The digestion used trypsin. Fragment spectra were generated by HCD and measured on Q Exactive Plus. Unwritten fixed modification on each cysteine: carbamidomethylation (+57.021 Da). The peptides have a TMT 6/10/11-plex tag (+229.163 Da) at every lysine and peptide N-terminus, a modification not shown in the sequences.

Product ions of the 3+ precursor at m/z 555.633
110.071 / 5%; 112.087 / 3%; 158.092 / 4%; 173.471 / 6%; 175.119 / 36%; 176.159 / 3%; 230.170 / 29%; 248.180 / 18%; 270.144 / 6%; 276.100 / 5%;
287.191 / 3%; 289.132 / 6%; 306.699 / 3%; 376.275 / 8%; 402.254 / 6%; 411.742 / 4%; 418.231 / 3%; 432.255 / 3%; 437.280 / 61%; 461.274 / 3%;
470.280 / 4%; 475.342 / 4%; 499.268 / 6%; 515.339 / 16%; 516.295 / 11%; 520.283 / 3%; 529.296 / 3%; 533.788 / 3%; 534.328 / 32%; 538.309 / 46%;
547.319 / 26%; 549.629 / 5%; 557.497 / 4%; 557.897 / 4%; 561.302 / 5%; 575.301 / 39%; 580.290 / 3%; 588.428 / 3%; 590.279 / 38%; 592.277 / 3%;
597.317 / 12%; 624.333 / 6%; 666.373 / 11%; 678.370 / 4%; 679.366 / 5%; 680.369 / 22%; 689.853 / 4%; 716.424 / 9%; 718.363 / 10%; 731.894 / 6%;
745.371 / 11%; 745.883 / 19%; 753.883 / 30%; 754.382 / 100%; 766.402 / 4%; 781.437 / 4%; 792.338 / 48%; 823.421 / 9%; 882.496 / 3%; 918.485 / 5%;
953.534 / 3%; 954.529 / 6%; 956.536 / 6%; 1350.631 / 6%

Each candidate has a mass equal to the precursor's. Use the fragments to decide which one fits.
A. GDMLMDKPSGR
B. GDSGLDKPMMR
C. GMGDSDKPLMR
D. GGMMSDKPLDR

Candidate C. Matches (b and y ions) = 4 for A, 5 for B, 13 for C and 4 for D.

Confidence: confident
Explained peaks:
* 175.119 = y1
* 516.295 = y4
* 437.280 = y5 2+
* 538.309 = y7 2+
* 624.333 = y9 2+
* 689.853 = y10 2+
* 287.191 = b1
* 418.231 = b2
* 590.279 = b4
* 792.338 = b6
* 575.301 = b7 2+
* 680.369 = b9 2+
* 745.883 = b10 2+
* 158.092 = y1-NH3
* 289.132 = y2-NH3
* 499.268 = y4-NH3
* 549.629 = prec-H2O 3+
* 112.087 = R-NH3 immonium
* 230.170 = intact tag